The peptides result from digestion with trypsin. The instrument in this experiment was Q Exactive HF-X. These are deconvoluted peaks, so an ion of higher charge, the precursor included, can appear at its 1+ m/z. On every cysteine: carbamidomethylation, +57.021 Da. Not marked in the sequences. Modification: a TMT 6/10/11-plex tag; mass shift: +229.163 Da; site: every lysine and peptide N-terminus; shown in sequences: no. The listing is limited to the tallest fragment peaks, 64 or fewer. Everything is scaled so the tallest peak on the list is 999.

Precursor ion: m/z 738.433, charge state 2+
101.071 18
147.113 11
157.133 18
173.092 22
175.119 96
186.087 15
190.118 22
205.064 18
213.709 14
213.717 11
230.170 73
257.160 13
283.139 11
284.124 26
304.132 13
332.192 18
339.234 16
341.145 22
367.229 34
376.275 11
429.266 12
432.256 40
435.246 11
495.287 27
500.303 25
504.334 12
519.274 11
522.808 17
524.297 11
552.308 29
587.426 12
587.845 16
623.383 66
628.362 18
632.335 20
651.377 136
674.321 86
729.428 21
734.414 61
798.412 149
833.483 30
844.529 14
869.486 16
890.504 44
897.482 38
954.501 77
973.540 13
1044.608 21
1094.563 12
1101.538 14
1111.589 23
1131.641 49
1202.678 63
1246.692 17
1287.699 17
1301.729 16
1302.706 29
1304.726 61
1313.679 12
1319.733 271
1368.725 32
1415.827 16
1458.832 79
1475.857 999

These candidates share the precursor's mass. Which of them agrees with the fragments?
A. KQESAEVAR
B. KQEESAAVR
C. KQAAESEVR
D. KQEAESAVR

Which one? D, KQEAESAVR. The number of matched b and y ions is 7 for A, 8 for B, 5 for C and 10 for D.

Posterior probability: 0.99
Assigned peaks: p+ = 1475.857 | b8++ = 651.377 | y1+ = 175.119 | intact tag = 230.170 | b7+ = 1202.678 | b6+ = 1131.641 | y4+ = 432.256 | p-H2O++ = 729.428 | b5+ = 1044.608 | y6+ = 632.335 | Q immonium = 101.071 | b5++ = 522.808 | b3+ = 844.529 | y2-NH3+ = 257.160 | b1+ = 587.426